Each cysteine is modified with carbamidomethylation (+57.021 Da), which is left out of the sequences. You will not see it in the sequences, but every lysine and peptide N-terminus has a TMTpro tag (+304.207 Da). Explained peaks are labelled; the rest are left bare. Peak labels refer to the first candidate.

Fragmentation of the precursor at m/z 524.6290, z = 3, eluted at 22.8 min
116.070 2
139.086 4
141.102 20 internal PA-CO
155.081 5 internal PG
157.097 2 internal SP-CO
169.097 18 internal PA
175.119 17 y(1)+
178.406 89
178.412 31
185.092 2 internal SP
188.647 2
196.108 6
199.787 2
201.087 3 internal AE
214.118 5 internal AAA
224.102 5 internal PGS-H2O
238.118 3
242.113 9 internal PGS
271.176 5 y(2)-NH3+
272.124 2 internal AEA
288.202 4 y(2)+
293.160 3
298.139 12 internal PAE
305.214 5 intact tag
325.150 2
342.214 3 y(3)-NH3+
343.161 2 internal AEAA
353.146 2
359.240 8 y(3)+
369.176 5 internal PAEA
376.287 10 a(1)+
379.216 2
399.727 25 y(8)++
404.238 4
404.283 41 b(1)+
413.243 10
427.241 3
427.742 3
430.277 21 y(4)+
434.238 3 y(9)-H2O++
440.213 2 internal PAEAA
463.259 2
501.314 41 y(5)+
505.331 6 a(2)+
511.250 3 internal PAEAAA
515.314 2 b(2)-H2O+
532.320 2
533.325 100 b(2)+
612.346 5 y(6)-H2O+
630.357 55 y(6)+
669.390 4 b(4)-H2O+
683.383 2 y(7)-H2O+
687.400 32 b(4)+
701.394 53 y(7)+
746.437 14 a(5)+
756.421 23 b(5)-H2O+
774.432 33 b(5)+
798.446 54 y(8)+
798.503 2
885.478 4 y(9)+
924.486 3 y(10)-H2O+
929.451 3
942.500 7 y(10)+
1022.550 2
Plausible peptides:
- VEPGSPAEAAALR (99%)
Elemental formula: C62[13C]7H115N17[15N]2O22
Theoretical neutral mass: 1570.8640 Da
Matched intensity: 79%
Bond coverage: 12 of 12
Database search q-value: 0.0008
From protein: Na(+)/H(+) exchange regulatory cofactor NHE-RF2 (NHERF2, Q15599)
Protein positions: 39-51
Taxon: Homo sapiens

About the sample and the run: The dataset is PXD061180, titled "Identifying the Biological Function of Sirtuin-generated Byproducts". The sample analysed here came from Homo sapiens. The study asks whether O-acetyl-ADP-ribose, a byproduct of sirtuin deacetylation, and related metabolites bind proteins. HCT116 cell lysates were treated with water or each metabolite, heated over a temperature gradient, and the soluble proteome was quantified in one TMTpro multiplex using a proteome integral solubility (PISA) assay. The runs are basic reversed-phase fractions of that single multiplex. The sample: strain: HCT116; material: cell lysate; extract: soluble fraction after 48-58 °C heat gradient; multiplexed treatments: water control, O-acetyl-ADP-ribose, ADP-ribose, nicotinamide, NAD, AMP (1 mM each). Proteolysis was carried out with trypsin. Instrument: Orbitrap Fusion Lumos (fragmentation by HCD).